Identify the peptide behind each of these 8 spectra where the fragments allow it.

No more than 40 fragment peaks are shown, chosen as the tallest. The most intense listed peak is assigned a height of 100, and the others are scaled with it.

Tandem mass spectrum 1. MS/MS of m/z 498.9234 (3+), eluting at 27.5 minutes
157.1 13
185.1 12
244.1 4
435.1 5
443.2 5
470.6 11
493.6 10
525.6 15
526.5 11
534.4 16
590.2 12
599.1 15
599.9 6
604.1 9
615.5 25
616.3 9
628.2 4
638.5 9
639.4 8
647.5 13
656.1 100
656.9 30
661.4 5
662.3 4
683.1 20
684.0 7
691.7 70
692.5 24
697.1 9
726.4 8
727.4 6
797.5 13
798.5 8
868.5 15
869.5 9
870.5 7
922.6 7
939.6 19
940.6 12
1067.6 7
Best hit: LANEQAAAAHELEK
ID confidence: 0.99
Elemental formula: C63H103N19O23; Precursor mass error: +0.6 ppm; Residues the ladder does not order: A9-K14
Peak annotations:
157.1 13 a2
185.1 12 b2
244.1 4 none
435.1 5 y8(2+)
443.2 5 none
470.6 11 y9(2+)
493.6 10 none
525.6 15 none
526.5 11 none
534.4 16 y10(2+)
590.2 12 none
599.1 15 y11(2+)
599.9 6 none
604.1 9 none
615.5 25 none
616.3 9 none
628.2 4 none
638.5 9 none
639.4 8 none
647.5 13 none
656.1 100 y12(2+)
656.9 30 none
661.4 5 none
662.3 4 none
683.1 20 none
684.0 7 none
691.7 70 y13(2+)
692.5 24 none
697.1 9 none
726.4 8 y6
727.4 6 none
797.5 13 y7
798.5 8 y7 iso1
868.5 15 y8
869.5 9 y8 iso1
870.5 7 none
922.6 7 y9-17
939.6 19 y9
940.6 12 y9 iso1
1067.6 7 y10

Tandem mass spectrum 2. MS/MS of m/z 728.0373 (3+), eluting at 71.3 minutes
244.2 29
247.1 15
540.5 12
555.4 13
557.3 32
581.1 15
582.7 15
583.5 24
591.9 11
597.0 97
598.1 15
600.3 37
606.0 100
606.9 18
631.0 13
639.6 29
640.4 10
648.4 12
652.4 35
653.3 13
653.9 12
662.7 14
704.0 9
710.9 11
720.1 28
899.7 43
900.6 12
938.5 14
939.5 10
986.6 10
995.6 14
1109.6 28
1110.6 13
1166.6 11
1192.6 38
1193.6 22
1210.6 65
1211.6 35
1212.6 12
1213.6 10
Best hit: KQEGPATQVDSAVGTLPATSPQ
ID confidence: 0.60
Peak annotations:
244.2 29 y2
247.1 15 none
540.5 12 none
555.4 13 none
557.3 32 none
581.1 15 none
582.7 15 none
583.5 24 none
591.9 11 none
597.0 97 none
598.1 15 none
600.3 37 y6
606.0 100 none
606.9 18 none
631.0 13 none
639.6 29 none
640.4 10 none
648.4 12 none
652.4 35 none
653.3 13 none
653.9 12 none
662.7 14 none
704.0 9 none
710.9 11 none
720.1 28 none
899.7 43 none
900.6 12 none
938.5 14 none
939.5 10 none
986.6 10 none
995.6 14 none
1109.6 28 none
1110.6 13 none
1166.6 11 none
1192.6 38 none
1193.6 22 none
1210.6 65 none
1211.6 35 none
1212.6 12 none
1213.6 10 none

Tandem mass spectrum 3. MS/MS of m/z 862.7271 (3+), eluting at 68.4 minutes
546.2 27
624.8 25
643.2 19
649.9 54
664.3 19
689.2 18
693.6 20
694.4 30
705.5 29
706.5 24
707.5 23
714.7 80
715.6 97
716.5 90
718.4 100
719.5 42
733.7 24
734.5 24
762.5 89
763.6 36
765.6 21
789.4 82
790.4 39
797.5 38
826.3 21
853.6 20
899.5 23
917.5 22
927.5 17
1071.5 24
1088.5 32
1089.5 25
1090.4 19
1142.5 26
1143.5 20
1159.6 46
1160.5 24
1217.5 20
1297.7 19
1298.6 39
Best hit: NEGQLN[+0.9840]GETNTPIEGNQAGDAAASAR
ID confidence: 0.55
Other contenders: NEGQLNGETN[+0.9840]TPIEGNQAGDAAASAR 0.25
The doubt is over which residue is modified.
Peak annotations under the best match:
546.2 27 y6
624.8 25 none
643.2 19 y7-18
649.9 54 none
664.3 19 none
689.2 18 none
693.6 20 none
694.4 30 none
705.5 29 y15-18(2+)
706.5 24 none
707.5 23 none
714.7 80 y15(2+)
715.6 97 none
716.5 90 none
718.4 100 y8
719.5 42 y8 iso1
733.7 24 none
734.5 24 none
762.5 89 none
763.6 36 none
765.6 21 none
789.4 82 y9
790.4 39 y9 iso1
797.5 38 none
826.3 21 b8-17 or b16-18(2+)
853.6 20 none
899.5 23 b17(2+) or y10-18
917.5 22 y10
927.5 17 none
1071.5 24 y12-17
1088.5 32 y12
1089.5 25 y12 iso1
1090.4 19 none
1142.5 26 b11-17
1143.5 20 none
1159.6 46 b11
1160.5 24 b11 iso1
1217.5 20 y13
1297.7 19 none
1298.6 39 none

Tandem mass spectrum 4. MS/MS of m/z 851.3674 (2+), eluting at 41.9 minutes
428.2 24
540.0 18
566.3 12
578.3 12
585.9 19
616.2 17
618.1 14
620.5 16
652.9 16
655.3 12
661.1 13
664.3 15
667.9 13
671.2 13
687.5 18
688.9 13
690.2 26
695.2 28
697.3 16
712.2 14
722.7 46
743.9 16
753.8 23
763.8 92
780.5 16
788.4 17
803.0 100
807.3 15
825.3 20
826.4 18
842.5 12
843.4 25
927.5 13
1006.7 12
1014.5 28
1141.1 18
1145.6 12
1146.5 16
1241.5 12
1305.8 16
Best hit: IENAEMSTESYDQGK
ID confidence: 0.90
Elemental formula: C69H108N18O30S; Precursor mass error: +0.2 ppm; Residues the ladder does not order: I1-A4, T8-E9, S10-K15
Peak annotations:
428.2 24 b4
540.0 18 none
566.3 12 none
578.3 12 none
585.9 19 none
616.2 17 none
618.1 14 none
620.5 16 none
652.9 16 none
655.3 12 none
661.1 13 none
664.3 15 none
667.9 13 none
671.2 13 b6-17
687.5 18 none
688.9 13 none
690.2 26 none
695.2 28 none
697.3 16 y6
712.2 14 none
722.7 46 none
743.9 16 none
753.8 23 none
763.8 92 none
780.5 16 none
788.4 17 none
803.0 100 none
807.3 15 none
825.3 20 none
826.4 18 none
842.5 12 parent-18(2+)
843.4 25 none
927.5 13 y8
1006.7 12 none
1014.5 28 y9
1141.1 18 none
1145.6 12 y10
1146.5 16 none
1241.5 12 none
1305.8 16 none

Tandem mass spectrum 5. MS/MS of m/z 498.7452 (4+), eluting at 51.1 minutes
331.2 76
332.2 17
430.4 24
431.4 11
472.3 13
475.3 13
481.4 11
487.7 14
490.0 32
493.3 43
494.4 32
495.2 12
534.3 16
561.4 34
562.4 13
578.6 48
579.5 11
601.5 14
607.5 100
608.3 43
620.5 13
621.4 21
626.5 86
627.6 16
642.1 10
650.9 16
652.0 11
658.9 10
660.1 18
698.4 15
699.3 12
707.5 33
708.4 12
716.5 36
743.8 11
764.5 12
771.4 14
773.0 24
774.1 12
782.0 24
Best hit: N[+0.9840]GSDDQDKKVETLMVPSK
ID confidence: 0.90
Elemental formula: C82H138N22O33S; Precursor mass error: -0.0 ppm; Residues the ladder does not order: Q6-T12, P16-K18
Peak annotations:
331.2 76 y3
332.2 17 none
430.4 24 y4
431.4 11 none
472.3 13 none
475.3 13 none
481.4 11 none
487.7 14 none
490.0 32 b5
493.3 43 none
494.4 32 none
495.2 12 none
534.3 16 none
561.4 34 y5
562.4 13 y5 iso1
578.6 48 y15(3+)
579.5 11 none
601.5 14 none
607.5 100 y16(3+)
608.3 43 none
620.5 13 none
621.4 21 none
626.5 86 y17(3+)
627.6 16 none
642.1 10 none
650.9 16 none
652.0 11 none
658.9 10 none
660.1 18 b12(2+)
698.4 15 none
699.3 12 none
707.5 33 b13-18(2+)
708.4 12 none
716.5 36 b13(2+)
743.8 11 none
764.5 12 none
771.4 14 none
773.0 24 b14-18(2+)
774.1 12 none
782.0 24 b14(2+)

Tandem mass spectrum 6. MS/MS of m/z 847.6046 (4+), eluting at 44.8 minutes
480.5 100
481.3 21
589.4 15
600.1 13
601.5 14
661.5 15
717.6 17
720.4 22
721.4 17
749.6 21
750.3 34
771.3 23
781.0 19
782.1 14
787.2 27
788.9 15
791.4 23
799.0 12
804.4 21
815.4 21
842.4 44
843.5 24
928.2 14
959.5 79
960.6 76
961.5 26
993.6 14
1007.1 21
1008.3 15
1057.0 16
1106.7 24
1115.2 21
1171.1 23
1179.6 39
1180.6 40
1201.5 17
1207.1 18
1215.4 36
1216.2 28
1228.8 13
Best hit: AEKPM[+15.9949]DNSESSEESSDSADSEEAPAAMTAAQAK
ID confidence: 0.90
Elemental formula: C132H211N37O63S2; Precursor mass error: +0.2 ppm; Residues the ladder does not order: A1-E12, E13-D19, S20-E21, P24-A25, T28-K33
Peak annotations:
480.5 100 y10(2+)
481.3 21 none
589.4 15 y6
600.1 13 none
601.5 14 none
661.5 15 b12(2+)
717.6 17 none
720.4 22 y7
721.4 17 none
749.6 21 none
750.3 34 none
771.3 23 none
781.0 19 none
782.1 14 none
787.2 27 none
788.9 15 none
791.4 23 y8
799.0 12 none
804.4 21 none
815.4 21 none
842.4 44 none
843.5 24 none
928.2 14 none
959.5 79 y10
960.6 76 none
961.5 26 none
993.6 14 none
1007.1 21 b19(2+)
1008.3 15 none
1057.0 16 none
1106.7 24 none
1115.2 21 b21(2+)
1171.1 23 none
1179.6 39 b22(2+)
1180.6 40 none
1201.5 17 none
1207.1 18 none
1215.4 36 b23(2+)
1216.2 28 none
1228.8 13 none

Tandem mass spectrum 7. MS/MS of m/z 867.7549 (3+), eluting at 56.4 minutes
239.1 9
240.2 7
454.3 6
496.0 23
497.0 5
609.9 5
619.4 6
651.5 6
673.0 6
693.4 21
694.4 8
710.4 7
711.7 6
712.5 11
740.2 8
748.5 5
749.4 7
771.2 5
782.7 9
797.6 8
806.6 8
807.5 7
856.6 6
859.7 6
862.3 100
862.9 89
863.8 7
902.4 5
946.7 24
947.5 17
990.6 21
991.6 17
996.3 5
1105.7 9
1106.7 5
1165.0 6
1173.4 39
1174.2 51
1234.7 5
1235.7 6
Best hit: QKPQEVPQEN[+0.9840]GMEDPSISFSKPK
ID confidence: 0.80
Other contenders: QKPQEVPQ[+0.9840]ENGMEDPSISFSKPK 0.05
The doubt is over which residue is modified.
Peak annotations under the best match:
239.1 9 b2-18
240.2 7 none
454.3 6 a4
496.0 23 y9(2+)
497.0 5 none
609.9 5 none
619.4 6 none
651.5 6 none
673.0 6 none
693.4 21 y6
694.4 8 y6 iso1
710.4 7 b6
711.7 6 none
712.5 11 none
740.2 8 b13-18(2+) or b13-17(2+)
748.5 5 none
749.4 7 none
771.2 5 none
782.7 9 y21(3+)
797.6 8 none
806.6 8 none
807.5 7 b7
856.6 6 none
859.7 6 none
862.3 100 none
862.9 89 none
863.8 7 none
902.4 5 none
946.7 24 y17(2+)
947.5 17 none
990.6 21 y9
991.6 17 y9 iso1
996.3 5 none
1105.7 9 y10
1106.7 5 none
1165.0 6 none
1173.4 39 y21(2+)
1174.2 51 none
1234.7 5 y11
1235.7 6 none

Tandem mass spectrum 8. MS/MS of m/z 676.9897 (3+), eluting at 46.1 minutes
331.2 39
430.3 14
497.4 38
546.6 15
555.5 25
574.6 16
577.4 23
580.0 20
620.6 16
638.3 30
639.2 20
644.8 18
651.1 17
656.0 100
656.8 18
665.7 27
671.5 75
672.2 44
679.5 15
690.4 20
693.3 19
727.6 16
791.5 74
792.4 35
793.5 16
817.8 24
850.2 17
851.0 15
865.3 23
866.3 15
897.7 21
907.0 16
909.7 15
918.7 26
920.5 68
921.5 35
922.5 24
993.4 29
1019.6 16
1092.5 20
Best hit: NGSDDQDKKVETLM[+15.9949]VPSK plus a sodium ion in place of a proton (+21.982 Da), site not determined
ID confidence: 0.90
Peak annotations:
331.2 39 y3
430.3 14 y4
497.4 38 none
546.6 15 none
555.5 25 b10(2+)
574.6 16 y10(2+)
577.4 23 y5
580.0 20 none
620.6 16 none
638.3 30 y11(2+)
639.2 20 none
644.8 18 none
651.1 17 none
656.0 100 none
656.8 18 none
665.7 27 none
671.5 75 none
672.2 44 none
679.5 15 none
690.4 20 y6
693.3 19 none
727.6 16 none
791.5 74 y7
792.4 35 y7 iso1
793.5 16 none
817.8 24 y14(2+)
850.2 17 b15(2+)
851.0 15 none
865.3 23 b8-17
866.3 15 b8-17 iso1
897.7 21 none
907.0 16 none
909.7 15 none
918.7 26 none
920.5 68 y8
921.5 35 y8 iso1
922.5 24 none
993.4 29 b9-17
1019.6 16 y9
1092.5 20 b10-17

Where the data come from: Biological source: Homo sapiens. The sample: strain: HEK293 Flp-In T-REx; material: centrosome-nucleus complexes; extract: streptavidin pull-down (BioID). Digestion protease: trypsin. The fragmentation method was CID, and the measurements were made on Orbitrap Fusion. Low-resolution MS/MS; allow 0.5 m/z on fragment masses.